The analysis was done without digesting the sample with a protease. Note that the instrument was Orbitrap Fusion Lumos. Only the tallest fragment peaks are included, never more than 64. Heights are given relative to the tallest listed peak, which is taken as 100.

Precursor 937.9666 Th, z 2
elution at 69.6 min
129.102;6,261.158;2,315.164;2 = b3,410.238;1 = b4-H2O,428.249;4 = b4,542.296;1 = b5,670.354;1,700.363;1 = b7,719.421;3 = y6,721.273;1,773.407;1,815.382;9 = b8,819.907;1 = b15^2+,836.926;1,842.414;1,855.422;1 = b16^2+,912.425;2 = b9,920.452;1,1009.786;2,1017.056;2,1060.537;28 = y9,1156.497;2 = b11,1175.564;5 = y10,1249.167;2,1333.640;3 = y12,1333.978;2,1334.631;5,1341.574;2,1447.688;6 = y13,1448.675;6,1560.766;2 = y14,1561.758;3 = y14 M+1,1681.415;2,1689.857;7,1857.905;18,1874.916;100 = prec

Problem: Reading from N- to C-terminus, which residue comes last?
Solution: Phenylalanine (F)

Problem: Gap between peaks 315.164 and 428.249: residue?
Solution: The residue matching the gap of 113.085 is leucine or isoleucine (L/I), residue mass 113.084.

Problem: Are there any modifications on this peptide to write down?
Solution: No, none to report.

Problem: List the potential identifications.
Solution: GEKLNGTDPEDVIRNAF
Match confidence: 99%
Also possible: none close

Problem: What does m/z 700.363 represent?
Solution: m/z 700.363 is identified as b7, representing the first 7 residues (GEKLNGT), charge 1+.

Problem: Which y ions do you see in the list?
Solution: y6, y9, y10, y12, y13 and y14.

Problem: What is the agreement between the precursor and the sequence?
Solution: That is an error of +0.9 ppm, since the calculated m/z is 937.9658.